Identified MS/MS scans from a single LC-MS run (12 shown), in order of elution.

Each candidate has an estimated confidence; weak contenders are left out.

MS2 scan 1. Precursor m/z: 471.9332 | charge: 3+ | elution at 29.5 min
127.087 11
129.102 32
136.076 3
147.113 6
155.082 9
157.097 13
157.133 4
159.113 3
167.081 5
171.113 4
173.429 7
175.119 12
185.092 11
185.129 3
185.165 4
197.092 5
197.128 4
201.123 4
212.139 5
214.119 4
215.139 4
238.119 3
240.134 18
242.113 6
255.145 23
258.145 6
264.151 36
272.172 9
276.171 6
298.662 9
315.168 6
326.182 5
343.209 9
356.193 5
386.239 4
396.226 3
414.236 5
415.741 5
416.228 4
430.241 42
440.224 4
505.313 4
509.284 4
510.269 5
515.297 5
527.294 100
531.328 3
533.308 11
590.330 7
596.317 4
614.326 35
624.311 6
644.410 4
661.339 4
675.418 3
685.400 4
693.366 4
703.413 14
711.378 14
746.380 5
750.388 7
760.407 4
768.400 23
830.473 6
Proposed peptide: FKGTVIGPSPSAPR, confident, 98%
Elemental formula: C64H104N18O18
Calculated monoisotopic mass: 1412.7776 Da
Share of listed intensity explained: 77%
Observed mass: 1412.778 Da
Fragment matches:
127.087 11 GP-CO internal
129.102 32 unassigned
136.076 3 unassigned
147.113 6 unassigned
155.082 9 GP internal
157.097 13 PS-CO internal
157.133 4 unassigned
159.113 3 unassigned
167.081 5 PS-H2O internal
171.113 4 IG internal
173.429 7 unassigned
175.119 12 y1
185.092 11 PS internal
185.129 3 unassigned
185.165 4 unassigned
197.092 5 unassigned
197.128 4 unassigned
201.123 4 TV internal
212.139 5 unassigned
214.119 4 unassigned
215.139 4 unassigned
238.119 3 unassigned
240.134 18 GTV-H2O internal
242.113 6 GPS internal
255.145 23 y2-NH3
258.145 6 GTV internal
264.151 36 y5 2+
272.172 9 y2
276.171 6 b2
298.662 9 y6-H2O 2+
315.168 6 unassigned
326.182 5 y3-NH3
343.209 9 y3
356.193 5 y7 2+
386.239 4 KGTV internal
396.226 3 unassigned
414.236 5 unassigned
415.741 5 unassigned
416.228 4 b4-H2O
430.241 42 y4
440.224 4 unassigned
505.313 4 a5
509.284 4 y5-H2O
510.269 5 y5-NH3
515.297 5 b5-H2O
527.294 100 y5
531.328 3 unassigned
533.308 11 b5
590.330 7 unassigned
596.317 4 y6-H2O
614.326 35 y6
624.311 6 unassigned
644.410 4 unassigned
661.339 4 unassigned
675.418 3 a7
685.400 4 b7-H2O
693.366 4 y7-H2O
703.413 14 b7
711.378 14 y7
746.380 5 unassigned
750.388 7 y8-H2O
760.407 4 unassigned
768.400 23 y8
830.473 6 unassigned

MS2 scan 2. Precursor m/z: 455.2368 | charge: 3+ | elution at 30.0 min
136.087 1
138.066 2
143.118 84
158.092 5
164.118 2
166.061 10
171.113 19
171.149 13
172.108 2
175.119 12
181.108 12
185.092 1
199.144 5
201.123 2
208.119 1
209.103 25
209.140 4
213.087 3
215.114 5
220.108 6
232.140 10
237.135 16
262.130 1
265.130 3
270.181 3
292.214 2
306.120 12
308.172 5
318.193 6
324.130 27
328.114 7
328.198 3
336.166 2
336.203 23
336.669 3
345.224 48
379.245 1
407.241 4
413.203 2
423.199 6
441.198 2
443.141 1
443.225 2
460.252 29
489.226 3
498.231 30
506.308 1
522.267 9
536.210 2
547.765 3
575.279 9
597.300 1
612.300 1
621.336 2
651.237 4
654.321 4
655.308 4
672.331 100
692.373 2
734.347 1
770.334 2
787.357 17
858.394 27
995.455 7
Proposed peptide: AVVVHADPDDLGR, confident, 99%
Elemental formula: C58H94N18O20
Calculated monoisotopic mass: 1362.6892 Da
Share of listed intensity explained: 89%
Observed mass: 1362.689 Da
Fragment matches:
136.087 1 unassigned
138.066 2 unassigned
143.118 84 a2
158.092 5 y1-NH3
164.118 2 unassigned
166.061 10 unassigned
171.113 19 b2
171.149 13 VV-CO internal
172.108 2 unassigned
175.119 12 y1
181.108 12 HA-CO internal
185.092 1 DP-CO internal
199.144 5 VV internal
201.123 2 unassigned
208.119 1 unassigned
209.103 25 HA internal
209.140 4 VH-CO internal
213.087 3 DP internal
215.114 5 y2-NH3
220.108 6 unassigned
232.140 10 y2
237.135 16 VH internal
262.130 1 unassigned
265.130 3 unassigned
270.181 3 b3
292.214 2 unassigned
306.120 12 unassigned
308.172 5 VHA internal
318.193 6 unassigned
324.130 27 HAD internal
328.114 7 DPD internal
328.198 3 y3-NH3
336.166 2 unassigned
336.203 23 VVH internal
336.669 3 y6 2+
345.224 48 y3
379.245 1 unassigned
407.241 4 VVHA internal
413.203 2 unassigned
423.199 6 VHAD internal
441.198 2 PDDL internal
443.141 1 DPDD internal
443.225 2 y4-NH3
460.252 29 y4
489.226 3 y9-H2O 2+
498.231 30 y9 2+
506.308 1 b5
522.267 9 unassigned
536.210 2 unassigned
547.765 3 y10 2+
575.279 9 y5
597.300 1 y11 2+
612.300 1 unassigned
621.336 2 unassigned
651.237 4 unassigned
654.321 4 y6-H2O
655.308 4 y6-NH3
672.331 100 y6
692.373 2 b7
734.347 1 unassigned
770.334 2 y7-NH3
787.357 17 y7
858.394 27 y8
995.455 7 y9

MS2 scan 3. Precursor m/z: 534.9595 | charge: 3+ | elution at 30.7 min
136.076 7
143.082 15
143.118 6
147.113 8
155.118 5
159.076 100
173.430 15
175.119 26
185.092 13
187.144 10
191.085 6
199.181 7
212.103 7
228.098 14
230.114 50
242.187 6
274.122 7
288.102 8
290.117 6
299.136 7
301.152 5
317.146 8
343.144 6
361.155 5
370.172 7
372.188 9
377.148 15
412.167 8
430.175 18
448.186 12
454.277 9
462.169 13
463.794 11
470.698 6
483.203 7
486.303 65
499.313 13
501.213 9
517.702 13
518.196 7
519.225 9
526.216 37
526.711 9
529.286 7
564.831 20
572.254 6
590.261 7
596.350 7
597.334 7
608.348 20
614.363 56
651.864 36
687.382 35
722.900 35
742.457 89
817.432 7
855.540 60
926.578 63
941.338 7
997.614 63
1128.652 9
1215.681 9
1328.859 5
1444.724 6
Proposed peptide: SAAASSMAALKQPTIR, confident, 99%
Elemental formula: C67H119N21O22S
Calculated monoisotopic mass: 1601.8559 Da
Share of listed intensity explained: 73%
Observed mass: 1601.857 Da
Fragment matches:
136.076 7 unassigned
143.082 15 AA internal
143.118 6 unassigned
147.113 8 unassigned
155.118 5 unassigned
159.076 100 b2
173.430 15 unassigned
175.119 26 y1
185.092 13 unassigned
187.144 10 unassigned
191.085 6 unassigned
199.181 7 unassigned
212.103 7 b3-H2O
228.098 14 unassigned
230.114 50 b3
242.187 6 LK internal
274.122 7 MAA internal
288.102 8 unassigned
290.117 6 SMA internal
299.136 7 unassigned
301.152 5 b4
317.146 8 AASS internal
343.144 6 unassigned
361.155 5 SMAA internal
370.172 7 b5-H2O
372.188 9 unassigned
377.148 15 ASSM internal
412.167 8 unassigned
430.175 18 unassigned
448.186 12 unassigned
454.277 9 unassigned
462.169 13 unassigned
463.794 11 y8 2+
470.698 6 unassigned
483.203 7 unassigned
486.303 65 y4
499.313 13 y9 2+
501.213 9 unassigned
517.702 13 unassigned
518.196 7 unassigned
519.225 9 unassigned
526.216 37 unassigned
526.711 9 unassigned
529.286 7 parent-NH3 3+
564.831 20 y10 2+
572.254 6 unassigned
590.261 7 unassigned
596.350 7 y5-H2O
597.334 7 y5-NH3
608.348 20 y11 2+
614.363 56 y5
651.864 36 y12 2+
687.382 35 y13 2+
722.900 35 y14 2+
742.457 89 y6
817.432 7 unassigned
855.540 60 y7
926.578 63 y8
941.338 7 unassigned
997.614 63 y9
1128.652 9 y10
1215.681 9 y11
1328.859 5 unassigned
1444.724 6 unassigned

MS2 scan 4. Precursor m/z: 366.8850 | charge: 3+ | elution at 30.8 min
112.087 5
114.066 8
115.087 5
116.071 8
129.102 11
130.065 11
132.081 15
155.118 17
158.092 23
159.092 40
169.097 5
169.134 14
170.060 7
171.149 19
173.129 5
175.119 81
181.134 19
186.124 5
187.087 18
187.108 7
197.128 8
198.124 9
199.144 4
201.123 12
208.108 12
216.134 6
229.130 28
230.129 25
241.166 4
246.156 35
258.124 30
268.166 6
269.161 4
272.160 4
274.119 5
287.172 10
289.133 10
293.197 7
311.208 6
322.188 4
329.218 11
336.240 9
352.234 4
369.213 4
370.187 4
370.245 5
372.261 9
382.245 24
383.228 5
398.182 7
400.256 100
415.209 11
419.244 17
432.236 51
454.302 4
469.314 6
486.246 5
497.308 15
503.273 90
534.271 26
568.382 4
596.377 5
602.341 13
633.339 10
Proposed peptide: KSIAPVAWAR, confident, 99%
Elemental formula: C51H83N15O12
Calculated monoisotopic mass: 1097.6346 Da
Share of listed intensity explained: 71%
Observed mass: 1097.633 Da
Fragment matches:
112.087 5 R-NH3 immonium
114.066 8 unassigned
115.087 5 unassigned
116.071 8 unassigned
129.102 11 unassigned
130.065 11 unassigned
132.081 15 unassigned
155.118 17 unassigned
158.092 23 y1-NH3
159.092 40 W immonium
169.097 5 AP internal
169.134 14 PV-CO internal
170.060 7 unassigned
171.149 19 unassigned
173.129 5 SI-CO internal
175.119 81 y1
181.134 19 unassigned
186.124 5 unassigned
187.087 18 unassigned
187.108 7 unassigned
197.128 8 PV internal
198.124 9 b2-H2O
199.144 4 unassigned
201.123 12 SI internal
208.108 12 y3-NH3 2+
216.134 6 b2
229.130 28 y2-NH3
230.129 25 AW-CO internal
241.166 4 unassigned
246.156 35 y2
258.124 30 AW internal
268.166 6 APV internal
269.161 4 unassigned
272.160 4 SIA internal
274.119 5 unassigned
287.172 10 unassigned
289.133 10 unassigned
293.197 7 unassigned
311.208 6 b3-H2O
322.188 4 unassigned
329.218 11 b3
336.240 9 unassigned
352.234 4 unassigned
369.213 4 SIAP internal
370.187 4 unassigned
370.245 5 unassigned
372.261 9 a4
382.245 24 b4-H2O
383.228 5 b4-NH3
398.182 7 unassigned
400.256 100 b4
415.209 11 y3-NH3
419.244 17 unassigned
432.236 51 y3
454.302 4 unassigned
469.314 6 a5
486.246 5 y4-NH3
497.308 15 b5
503.273 90 y4
534.271 26 unassigned
568.382 4 a6
596.377 5 b6
602.341 13 y5
633.339 10 unassigned

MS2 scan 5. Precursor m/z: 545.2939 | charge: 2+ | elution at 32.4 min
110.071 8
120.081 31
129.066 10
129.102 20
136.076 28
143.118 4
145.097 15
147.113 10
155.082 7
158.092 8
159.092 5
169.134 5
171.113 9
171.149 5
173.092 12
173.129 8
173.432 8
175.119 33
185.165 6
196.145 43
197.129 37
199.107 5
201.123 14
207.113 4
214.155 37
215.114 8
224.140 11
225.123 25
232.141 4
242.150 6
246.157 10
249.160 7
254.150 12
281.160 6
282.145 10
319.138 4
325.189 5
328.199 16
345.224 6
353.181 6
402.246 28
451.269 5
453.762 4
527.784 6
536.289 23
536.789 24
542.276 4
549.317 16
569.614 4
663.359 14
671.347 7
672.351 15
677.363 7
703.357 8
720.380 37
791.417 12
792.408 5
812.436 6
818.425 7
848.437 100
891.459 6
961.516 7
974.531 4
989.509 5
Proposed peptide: QLGAGNFGVAR, confident, 99%
Elemental formula: C47H76N16O14
Calculated monoisotopic mass: 1088.5727 Da
Share of listed intensity explained: 58%
Observed mass: 1088.573 Da
Fragment matches:
110.071 8 unassigned
120.081 31 F immonium
129.066 10 GA internal
129.102 20 unassigned
136.076 28 unassigned
143.118 4 LG-CO internal
145.097 15 unassigned
147.113 10 unassigned
155.082 7 unassigned
158.092 8 y1-NH3
159.092 5 unassigned
169.134 5 unassigned
171.113 9 LG internal
171.149 5 unassigned
173.092 12 unassigned
173.129 8 unassigned
173.432 8 unassigned
175.119 33 y1
185.165 6 unassigned
196.145 43 unassigned
197.129 37 unassigned
199.107 5 unassigned
201.123 14 unassigned
207.113 4 unassigned
214.155 37 a2
215.114 8 unassigned
224.140 11 b2-H2O
225.123 25 b2-NH3
232.141 4 unassigned
242.150 6 b2
246.157 10 y2
249.160 7 unassigned
254.150 12 unassigned
281.160 6 b3-H2O
282.145 10 b3-NH3
319.138 4 GNF internal
325.189 5 unassigned
328.199 16 y3-NH3
345.224 6 y3
353.181 6 b4-NH3
402.246 28 y4
451.269 5 unassigned
453.762 4 unassigned
527.784 6 unassigned
536.289 23 parent-H2O 2+
536.789 24 parent-H2O 2+ M+1
542.276 4 unassigned
549.317 16 y5
569.614 4 unassigned
663.359 14 y6
671.347 7 unassigned
672.351 15 unassigned
677.363 7 unassigned
703.357 8 y7-NH3
720.380 37 y7
791.417 12 y8
792.408 5 unassigned
812.436 6 unassigned
818.425 7 unassigned
848.437 100 y9
891.459 6 unassigned
961.516 7 y10
974.531 4 unassigned
989.509 5 unassigned

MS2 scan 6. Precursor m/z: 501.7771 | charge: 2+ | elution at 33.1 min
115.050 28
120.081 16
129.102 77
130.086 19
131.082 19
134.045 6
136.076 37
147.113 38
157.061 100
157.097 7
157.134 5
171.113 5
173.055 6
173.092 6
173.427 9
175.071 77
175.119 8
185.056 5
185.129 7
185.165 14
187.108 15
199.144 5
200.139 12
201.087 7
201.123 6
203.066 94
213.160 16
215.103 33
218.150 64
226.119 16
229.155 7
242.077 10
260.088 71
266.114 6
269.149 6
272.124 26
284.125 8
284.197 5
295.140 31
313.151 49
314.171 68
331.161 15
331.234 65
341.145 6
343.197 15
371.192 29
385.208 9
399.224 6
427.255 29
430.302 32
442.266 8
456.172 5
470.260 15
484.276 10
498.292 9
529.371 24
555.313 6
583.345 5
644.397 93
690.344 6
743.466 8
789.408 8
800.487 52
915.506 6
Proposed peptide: SDGVDVVLAK, confident, 99%
Elemental formula: C43H75N11O16
Calculated monoisotopic mass: 1001.5393 Da
Share of listed intensity explained: 68%
Observed mass: 1001.540 Da
Fragment matches:
115.050 28 unassigned
120.081 16 unassigned
129.102 77 y1-H2O
130.086 19 y1-NH3
131.082 19 unassigned
134.045 6 unassigned
136.076 37 unassigned
147.113 38 y1
157.061 100 unassigned
157.097 7 GV internal
157.134 5 LA-CO internal
171.113 5 unassigned
173.055 6 DG internal
173.092 6 unassigned
173.427 9 unassigned
175.071 77 a2
175.119 8 unassigned
185.056 5 b2-H2O
185.129 7 LA internal
185.165 14 VL-CO internal
187.108 15 VD-CO internal
199.144 5 VV internal
200.139 12 y2-H2O
201.087 7 unassigned
201.123 6 y2-NH3
203.066 94 b2
213.160 16 VL internal
215.103 33 VD internal
218.150 64 y2
226.119 16 unassigned
229.155 7 unassigned
242.077 10 b3-H2O
260.088 71 b3
266.114 6 unassigned
269.149 6 unassigned
272.124 26 DGV internal
284.125 8 unassigned
284.197 5 VLA internal
295.140 31 unassigned
313.151 49 unassigned
314.171 68 VDV internal
331.161 15 unassigned
331.234 65 y3
341.145 6 b4-H2O
343.197 15 unassigned
371.192 29 GVDV internal
385.208 9 unassigned
399.224 6 unassigned
427.255 29 DVVL internal
430.302 32 y4
442.266 8 unassigned
456.172 5 b5-H2O
470.260 15 unassigned
484.276 10 unassigned
498.292 9 unassigned
529.371 24 y5
555.313 6 unassigned
583.345 5 unassigned
644.397 93 y6
690.344 6 unassigned
743.466 8 y7
789.408 8 unassigned
800.487 52 y8
915.506 6 y9

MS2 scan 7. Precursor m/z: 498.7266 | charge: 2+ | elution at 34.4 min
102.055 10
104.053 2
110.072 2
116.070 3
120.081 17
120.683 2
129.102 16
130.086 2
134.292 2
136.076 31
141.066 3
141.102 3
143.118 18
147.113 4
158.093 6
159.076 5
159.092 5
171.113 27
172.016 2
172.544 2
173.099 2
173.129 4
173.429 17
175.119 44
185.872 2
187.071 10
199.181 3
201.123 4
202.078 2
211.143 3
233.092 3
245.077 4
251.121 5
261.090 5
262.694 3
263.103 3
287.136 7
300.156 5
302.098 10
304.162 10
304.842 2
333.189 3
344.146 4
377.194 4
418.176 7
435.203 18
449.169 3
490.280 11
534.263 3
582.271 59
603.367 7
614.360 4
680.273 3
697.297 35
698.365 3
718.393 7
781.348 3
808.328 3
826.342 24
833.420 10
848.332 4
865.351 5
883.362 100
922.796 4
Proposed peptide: LGEDFMER, confident, 99%
Elemental formula: C42H65N11O15S
Calculated monoisotopic mass: 995.4382 Da
Share of listed intensity explained: 69%
Observed mass: 995.439 Da
Fragment matches:
102.055 10 E immonium
104.053 2 M immonium
110.072 2 unassigned
116.070 3 unassigned
120.081 17 F immonium
120.683 2 unassigned
129.102 16 unassigned
130.086 2 unassigned
134.292 2 unassigned
136.076 31 unassigned
141.066 3 unassigned
141.102 3 unassigned
143.118 18 a2
147.113 4 unassigned
158.093 6 y1-NH3
159.076 5 GE-CO internal
159.092 5 unassigned
171.113 27 b2
172.016 2 unassigned
172.544 2 unassigned
173.099 2 unassigned
173.129 4 unassigned
173.429 17 unassigned
175.119 44 y1
185.872 2 unassigned
187.071 10 GE internal
199.181 3 unassigned
201.123 4 unassigned
202.078 2 unassigned
211.143 3 unassigned
233.092 3 unassigned
245.077 4 ED internal
251.121 5 unassigned
261.090 5 ME internal
262.694 3 unassigned
263.103 3 DF internal
287.136 7 y2-NH3
300.156 5 b3
302.098 10 GED internal
304.162 10 y2
304.842 2 unassigned
333.189 3 unassigned
344.146 4 unassigned
377.194 4 unassigned
418.176 7 y3-NH3
435.203 18 y3
449.169 3 GEDF internal
490.280 11 unassigned
534.263 3 unassigned
582.271 59 y4
603.367 7 unassigned
614.360 4 unassigned
680.273 3 y5-NH3
697.297 35 y5
698.365 3 unassigned
718.393 7 unassigned
781.348 3 unassigned
808.328 3 y6-H2O
826.342 24 y6
833.420 10 unassigned
848.332 4 unassigned
865.351 5 y7-H2O
883.362 100 y7
922.796 4 unassigned

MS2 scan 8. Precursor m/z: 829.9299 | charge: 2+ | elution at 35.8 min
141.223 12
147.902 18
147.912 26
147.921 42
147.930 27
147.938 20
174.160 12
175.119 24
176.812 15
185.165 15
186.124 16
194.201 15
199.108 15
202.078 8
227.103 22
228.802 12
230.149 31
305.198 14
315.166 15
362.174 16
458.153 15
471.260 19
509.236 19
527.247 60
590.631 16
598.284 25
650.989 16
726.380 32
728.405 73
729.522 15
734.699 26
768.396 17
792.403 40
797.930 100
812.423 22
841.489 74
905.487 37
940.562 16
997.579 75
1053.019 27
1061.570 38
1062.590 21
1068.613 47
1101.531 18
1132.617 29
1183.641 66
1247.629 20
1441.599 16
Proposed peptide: [-17.0265]-QATKDAGVISGLNVM[+15.9949]R, fairly confident, 90%
Elemental formula: C69H119N21O24S
Calculated monoisotopic mass: 1657.8458 Da
Share of listed intensity explained: 55%
Observed mass: 1657.845 Da
Fragment matches:
141.223 12 unassigned
147.902 18 unassigned
147.912 26 unassigned
147.921 42 unassigned
147.930 27 unassigned
147.938 20 unassigned
174.160 12 unassigned
175.119 24 y1
176.812 15 unassigned
185.165 15 unassigned
186.124 16 unassigned
194.201 15 unassigned
199.108 15 unassigned
202.078 8 unassigned
227.103 22 unassigned
228.802 12 unassigned
230.149 31 unassigned
305.198 14 unassigned
315.166 15 KDA internal
362.174 16 unassigned
458.153 15 unassigned
471.260 19 unassigned
509.236 19 b5-H2O
527.247 60 b5
590.631 16 unassigned
598.284 25 b6
650.989 16 unassigned
726.380 32 unassigned
728.405 73 y7-CH4SO
729.522 15 unassigned
734.699 26 unassigned
768.396 17 unassigned
792.403 40 y7
797.930 100 parent-CH4SO 2+
812.423 22 unassigned
841.489 74 y8-CH4SO
905.487 37 y8
940.562 16 y9-CH4SO
997.579 75 y10-CH4SO
1053.019 27 unassigned
1061.570 38 y10
1062.590 21 unassigned
1068.613 47 y11-CH4SO
1101.531 18 unassigned
1132.617 29 y11
1183.641 66 y12-CH4SO
1247.629 20 unassigned
1441.599 16 unassigned

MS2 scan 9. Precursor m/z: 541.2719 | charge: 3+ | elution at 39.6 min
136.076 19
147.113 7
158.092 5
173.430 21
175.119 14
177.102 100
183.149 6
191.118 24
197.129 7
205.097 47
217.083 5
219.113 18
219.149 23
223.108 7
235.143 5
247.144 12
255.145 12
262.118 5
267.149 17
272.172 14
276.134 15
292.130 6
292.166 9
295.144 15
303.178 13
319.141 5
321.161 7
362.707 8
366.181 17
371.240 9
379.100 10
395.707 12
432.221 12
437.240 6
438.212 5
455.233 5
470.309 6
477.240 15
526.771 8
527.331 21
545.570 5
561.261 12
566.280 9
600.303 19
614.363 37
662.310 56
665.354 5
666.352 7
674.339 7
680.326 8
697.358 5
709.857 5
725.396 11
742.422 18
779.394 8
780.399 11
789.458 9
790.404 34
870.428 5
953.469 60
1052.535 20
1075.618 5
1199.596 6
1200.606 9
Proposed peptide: GFAFFVYKTEEGAR, confident, 99%
Elemental formula: C77H108N18O21
Calculated monoisotopic mass: 1620.7936 Da
Share of listed intensity explained: 64%
Observed mass: 1620.794 Da
Fragment matches:
136.076 19 Y immonium
147.113 7 unassigned
158.092 5 y1-NH3
173.430 21 unassigned
175.119 14 y1
177.102 100 a2
183.149 6 unassigned
191.118 24 FA-CO internal
197.129 7 unassigned
205.097 47 b2
217.083 5 unassigned
219.113 18 FA internal
219.149 23 FV-CO internal
223.108 7 unassigned
235.143 5 unassigned
247.144 12 FV internal
255.145 12 unassigned
262.118 5 unassigned
267.149 17 FF-CO internal
272.172 14 unassigned
276.134 15 b3
292.130 6 unassigned
292.166 9 YK internal
295.144 15 FF internal
303.178 13 y3
319.141 5 unassigned
321.161 7 unassigned
362.707 8 unassigned
366.181 17 FAF internal
371.240 9 unassigned
379.100 10 unassigned
395.707 12 y7 2+
432.221 12 y4
437.240 6 unassigned
438.212 5 unassigned
455.233 5 unassigned
470.309 6 unassigned
477.240 15 y8 2+
526.771 8 y9 2+
527.331 21 unassigned
545.570 5 unassigned
561.261 12 y5
566.280 9 unassigned
600.303 19 y10 2+
614.363 37 unassigned
662.310 56 y6
665.354 5 unassigned
666.352 7 unassigned
674.339 7 unassigned
680.326 8 unassigned
697.358 5 unassigned
709.857 5 unassigned
725.396 11 unassigned
742.422 18 unassigned
779.394 8 unassigned
780.399 11 unassigned
789.458 9 unassigned
790.404 34 y7
870.428 5 unassigned
953.469 60 y8
1052.535 20 y9
1075.618 5 unassigned
1199.596 6 y10
1200.606 9 unassigned

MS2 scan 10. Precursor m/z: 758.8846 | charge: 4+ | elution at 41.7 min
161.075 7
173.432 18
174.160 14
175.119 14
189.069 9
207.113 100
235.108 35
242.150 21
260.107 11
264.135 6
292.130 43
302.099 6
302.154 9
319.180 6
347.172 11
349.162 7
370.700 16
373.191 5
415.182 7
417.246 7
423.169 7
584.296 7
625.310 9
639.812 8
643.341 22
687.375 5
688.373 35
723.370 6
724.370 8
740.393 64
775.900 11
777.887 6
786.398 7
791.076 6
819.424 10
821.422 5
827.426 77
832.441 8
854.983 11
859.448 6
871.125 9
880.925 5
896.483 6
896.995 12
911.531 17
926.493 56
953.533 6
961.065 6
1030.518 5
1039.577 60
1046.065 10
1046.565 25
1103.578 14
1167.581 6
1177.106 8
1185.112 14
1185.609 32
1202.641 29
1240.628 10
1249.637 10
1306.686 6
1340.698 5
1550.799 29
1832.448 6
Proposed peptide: YAGMLQYDGELKLPNHYLVSPPEIER, confident, 99%
Elemental formula: C138H210N34O41S
Calculated monoisotopic mass: 3031.5113 Da
Share of listed intensity explained: 75%
Observed mass: 3031.509 Da
Fragment matches:
161.075 7 GM-CO internal
173.432 18 unassigned
174.160 14 unassigned
175.119 14 y1
189.069 9 GM internal
207.113 100 a2
235.108 35 b2
242.150 21 LQ internal
260.107 11 AGM internal
264.135 6 a3
292.130 43 b3
302.099 6 DGE internal
302.154 9 GML internal
319.180 6 unassigned
347.172 11 unassigned
349.162 7 PNH internal
370.700 16 y6 2+
373.191 5 MLQ internal
415.182 7 DGEL internal
417.246 7 y3
423.169 7 b4
584.296 7 unassigned
625.310 9 PNHYL internal
639.812 8 unassigned
643.341 22 y5
687.375 5 unassigned
688.373 35 unassigned
723.370 6 y6-NH3
724.370 8 unassigned
740.393 64 y6
775.900 11 y13 2+
777.887 6 unassigned
786.398 7 unassigned
791.076 6 unassigned
819.424 10 unassigned
821.422 5 unassigned
827.426 77 y7
832.441 8 y14 2+
854.983 11 unassigned
859.448 6 unassigned
871.125 9 unassigned
880.925 5 unassigned
896.483 6 y15 2+
896.995 12 unassigned
911.531 17 unassigned
926.493 56 y8
953.533 6 unassigned
961.065 6 unassigned
1030.518 5 unassigned
1039.577 60 y9
1046.065 10 y18 2+
1046.565 25 y18 2+ M+1
1103.578 14 y19 2+
1167.581 6 unassigned
1177.106 8 unassigned
1185.112 14 y20 2+
1185.609 32 y10-NH3
1202.641 29 y10
1240.628 10 y21-NH3 2+
1249.637 10 unassigned
1306.686 6 unassigned
1340.698 5 unassigned
1550.799 29 y13
1832.448 6 unassigned

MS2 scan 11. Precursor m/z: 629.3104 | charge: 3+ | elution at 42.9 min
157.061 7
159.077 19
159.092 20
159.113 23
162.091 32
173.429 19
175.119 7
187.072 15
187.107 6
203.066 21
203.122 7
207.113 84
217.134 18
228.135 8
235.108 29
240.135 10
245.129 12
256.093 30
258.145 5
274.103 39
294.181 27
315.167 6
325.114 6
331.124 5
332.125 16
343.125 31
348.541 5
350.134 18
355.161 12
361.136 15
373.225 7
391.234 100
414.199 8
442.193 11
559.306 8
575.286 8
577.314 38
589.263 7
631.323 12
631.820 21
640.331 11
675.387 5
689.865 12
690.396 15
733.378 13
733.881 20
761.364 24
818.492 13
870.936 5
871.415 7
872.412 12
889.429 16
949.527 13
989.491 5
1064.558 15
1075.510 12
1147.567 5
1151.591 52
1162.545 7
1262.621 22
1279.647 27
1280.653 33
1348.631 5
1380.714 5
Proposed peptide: FSDASVQSDMKLWPFK, confident, 99%
Elemental formula: C87H128N20O25S
Calculated monoisotopic mass: 1884.9080 Da
Share of listed intensity explained: 77%
Observed mass: 1884.909 Da
Fragment matches:
157.061 7 unassigned
159.077 19 AS internal
159.092 20 W immonium
159.113 23 SV-CO internal
162.091 32 unassigned
173.429 19 unassigned
175.119 7 unassigned
187.072 15 DA internal
187.107 6 SV internal
203.066 21 SD internal
203.122 7 unassigned
207.113 84 a2
217.134 18 PF-CO internal
228.135 8 VQ internal
235.108 29 b2
240.135 10 ASV-H2O internal
245.129 12 PF internal
256.093 30 SDA-H2O internal
258.145 5 ASV internal
274.103 39 SDA internal
294.181 27 y2
315.167 6 SVQ internal
325.114 6 unassigned
331.124 5 QSD internal
332.125 16 b3-H2O
343.125 31 unassigned
348.541 5 unassigned
350.134 18 b3
355.161 12 unassigned
361.136 15 SDAS internal
373.225 7 y3-H2O
391.234 100 y3
414.199 8 unassigned
442.193 11 unassigned
559.306 8 y4-H2O
575.286 8 unassigned
577.314 38 y4
589.263 7 b6-H2O
631.323 12 y10-H2O 2+
631.820 21 y10-NH3 2+
640.331 11 y10 2+
675.387 5 unassigned
689.865 12 y11 2+
690.396 15 y5
733.378 13 y12 2+
733.881 20 y12 2+ M+1
761.364 24 unassigned
818.492 13 y6
870.936 5 unassigned
871.415 7 unassigned
872.412 12 unassigned
889.429 16 unassigned
949.527 13 y7
989.491 5 unassigned
1064.558 15 y8
1075.510 12 unassigned
1147.567 5 unassigned
1151.591 52 y9
1162.545 7 unassigned
1262.621 22 y10-NH3
1279.647 27 y10
1280.653 33 y10 M+1
1348.631 5 unassigned
1380.714 5 unassigned

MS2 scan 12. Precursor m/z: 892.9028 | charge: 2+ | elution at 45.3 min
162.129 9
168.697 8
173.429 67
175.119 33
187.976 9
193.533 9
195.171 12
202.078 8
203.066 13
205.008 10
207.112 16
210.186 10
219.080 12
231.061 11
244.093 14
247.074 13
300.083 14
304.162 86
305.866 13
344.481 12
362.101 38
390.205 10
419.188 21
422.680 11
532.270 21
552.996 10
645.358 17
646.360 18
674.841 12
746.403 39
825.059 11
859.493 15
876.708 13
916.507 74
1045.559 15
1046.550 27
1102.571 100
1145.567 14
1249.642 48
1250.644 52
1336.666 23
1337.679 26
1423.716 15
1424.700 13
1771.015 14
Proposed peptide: MDDSSFGEGLTLLDER, confident, 99%
Elemental formula: C74H117N19O30S
Calculated monoisotopic mass: 1783.7934 Da
Share of listed intensity explained: 66%
Observed mass: 1783.791 Da
Fragment matches:
162.129 9 unassigned
168.697 8 unassigned
173.429 67 unassigned
175.119 33 y1
187.976 9 unassigned
193.533 9 unassigned
195.171 12 unassigned
202.078 8 unassigned
203.066 13 DS internal
205.008 10 unassigned
207.112 16 unassigned
210.186 10 unassigned
219.080 12 a2
231.061 11 DD internal
244.093 14 GEG internal
247.074 13 b2
300.083 14 unassigned
304.162 86 y2
305.866 13 unassigned
344.481 12 unassigned
362.101 38 b3
390.205 10 unassigned
419.188 21 y3
422.680 11 unassigned
532.270 21 y4
552.996 10 unassigned
645.358 17 y5
646.360 18 unassigned
674.841 12 unassigned
746.403 39 y6
825.059 11 unassigned
859.493 15 y7
876.708 13 unassigned
916.507 74 y8
1045.559 15 y9
1046.550 27 unassigned
1102.571 100 y10
1145.567 14 unassigned
1249.642 48 y11
1250.644 52 y11 M+1
1336.666 23 y12
1337.679 26 y12 M+1
1423.716 15 y13
1424.700 13 unassigned
1771.015 14 unassigned

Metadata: Proteins were proteolysed with trypsin. MS instrument: Orbitrap Fusion | fragmentation: HCD.